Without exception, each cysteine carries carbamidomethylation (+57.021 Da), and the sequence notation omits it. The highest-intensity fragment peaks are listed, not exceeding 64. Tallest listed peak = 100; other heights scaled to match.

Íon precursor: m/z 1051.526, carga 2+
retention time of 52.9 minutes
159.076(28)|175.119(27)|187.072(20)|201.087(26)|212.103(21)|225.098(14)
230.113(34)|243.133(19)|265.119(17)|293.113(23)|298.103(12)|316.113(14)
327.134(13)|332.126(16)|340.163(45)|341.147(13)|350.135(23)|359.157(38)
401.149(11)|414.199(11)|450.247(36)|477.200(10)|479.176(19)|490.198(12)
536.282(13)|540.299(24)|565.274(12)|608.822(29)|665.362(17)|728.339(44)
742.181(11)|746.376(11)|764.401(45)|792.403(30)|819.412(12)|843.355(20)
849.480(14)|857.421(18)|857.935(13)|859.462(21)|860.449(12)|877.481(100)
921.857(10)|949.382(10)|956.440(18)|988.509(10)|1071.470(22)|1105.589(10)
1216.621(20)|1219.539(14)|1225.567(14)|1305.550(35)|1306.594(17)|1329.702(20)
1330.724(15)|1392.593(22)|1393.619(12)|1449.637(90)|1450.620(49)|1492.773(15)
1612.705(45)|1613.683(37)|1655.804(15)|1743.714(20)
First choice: SHPTILDIPNQLYYEGEL, 90%
Mods: none | Theoretical neutral mass: 2101.0368 Da | Backbone bonds with an ion: 7 of 17 | Species: Homo sapiens
Ion assignments:
877.481 b8
340.163 int. PNQ
764.401 b7
608.822 b11(2+)
540.299 int. PTILD
350.135 int. YEG
859.462 b8-H2O
1216.621 b11
1329.702 b12
243.133 y2-H2O
479.176 int. YEGE
665.362 b12(2+)
332.126 int. YEG-H2O
1492.773 b13
316.113 int. EGE
225.098 b2
1225.567 y10
849.480 a8
536.282 b5
819.412 b14-H2O(2+)
298.103 int. EGE-H2O
746.376 b7-H2O

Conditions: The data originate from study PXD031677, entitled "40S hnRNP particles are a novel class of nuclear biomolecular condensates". The sample derives from Homo sapiens. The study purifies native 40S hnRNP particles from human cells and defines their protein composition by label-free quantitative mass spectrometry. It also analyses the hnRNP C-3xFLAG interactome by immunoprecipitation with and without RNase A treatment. Protein cleavage by trypsin.